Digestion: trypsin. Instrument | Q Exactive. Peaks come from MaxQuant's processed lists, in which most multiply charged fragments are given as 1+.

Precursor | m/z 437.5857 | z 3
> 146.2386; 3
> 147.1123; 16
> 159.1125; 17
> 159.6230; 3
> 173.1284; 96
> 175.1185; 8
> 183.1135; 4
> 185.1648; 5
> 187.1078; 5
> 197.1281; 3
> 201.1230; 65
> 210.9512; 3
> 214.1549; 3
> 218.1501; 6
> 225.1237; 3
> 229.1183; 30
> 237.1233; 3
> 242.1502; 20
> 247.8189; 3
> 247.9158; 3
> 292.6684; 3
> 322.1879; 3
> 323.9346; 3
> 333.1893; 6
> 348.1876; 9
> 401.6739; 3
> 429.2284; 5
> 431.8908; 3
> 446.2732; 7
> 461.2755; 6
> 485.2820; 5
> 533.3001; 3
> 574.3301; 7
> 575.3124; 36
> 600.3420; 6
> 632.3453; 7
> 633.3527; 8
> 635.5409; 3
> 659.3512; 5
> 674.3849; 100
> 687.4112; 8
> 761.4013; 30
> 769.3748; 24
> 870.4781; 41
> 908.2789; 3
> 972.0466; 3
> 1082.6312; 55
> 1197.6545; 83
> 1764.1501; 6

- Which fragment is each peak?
  y1 147.1123; y7 870.4781; y8++ 485.2820; y9 1082.6312; y10 1197.6545; b2 229.1183; y9-NH3++ 533.3001; a2 201.1230

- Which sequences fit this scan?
  IDLVPRENVQK [95%]